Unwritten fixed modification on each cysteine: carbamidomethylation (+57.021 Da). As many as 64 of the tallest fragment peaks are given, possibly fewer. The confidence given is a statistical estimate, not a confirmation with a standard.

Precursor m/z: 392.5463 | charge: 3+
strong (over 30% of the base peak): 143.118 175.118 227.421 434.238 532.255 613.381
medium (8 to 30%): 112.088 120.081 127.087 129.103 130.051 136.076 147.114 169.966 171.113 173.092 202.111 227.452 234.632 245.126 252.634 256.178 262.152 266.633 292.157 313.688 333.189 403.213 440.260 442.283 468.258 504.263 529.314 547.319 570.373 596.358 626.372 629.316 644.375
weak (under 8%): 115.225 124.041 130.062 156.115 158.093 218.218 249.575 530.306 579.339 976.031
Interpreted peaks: 175.118 (y1) | 262.152 (y2) | 333.189 (y3) | 434.238 (y4) | 547.319 (y5) | 644.375 (y6) | 256.178 (b2) | 403.213 (b3) | 202.111 (b3²⁺) | 532.255 (b4) | 266.633 (b4²⁺) | 629.316 (b5) | 158.093 (y1-NH3) | 245.126 (y2-NH3) | 529.314 (y5-H2O) | 626.372 (y6-H2O) | 313.688 (y6-H2O²⁺) | 120.081 (b2-NH3²⁺) | 468.258 (b4-CH4SO) | 504.263 (a4) | 173.092 (internal-TA) | 112.088 (imm(R-NH3))
Potential peptides:
1. RVM[+15.9949]EPLTASR - 99%
Chemical formula: C48H86N16O16S
Calculated mass: 1174.6128 Da
Mass error: +3.6 ppm
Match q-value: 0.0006
Protein match: Suppressor of SWI4 1 homolog (PPAN, Q9NQ55)
Taxon: Homo sapiens
Order not fixed by the main ion series: R1-V2

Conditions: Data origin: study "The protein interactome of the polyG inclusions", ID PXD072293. The sample was prepared from Homo sapiens. Sample conditions: strain: HEK293T; material: cells; genotype: nuclear polyG-EGFP overexpression; treatment: transfection with polyG-EGFP plasmid; time: 48 hours post transfection; extract: purified sarcosyl-insoluble inclusion fraction. Protein digestion was performed with trypsin. How were the spectra acquired? On timsTOF Pro, using HCD.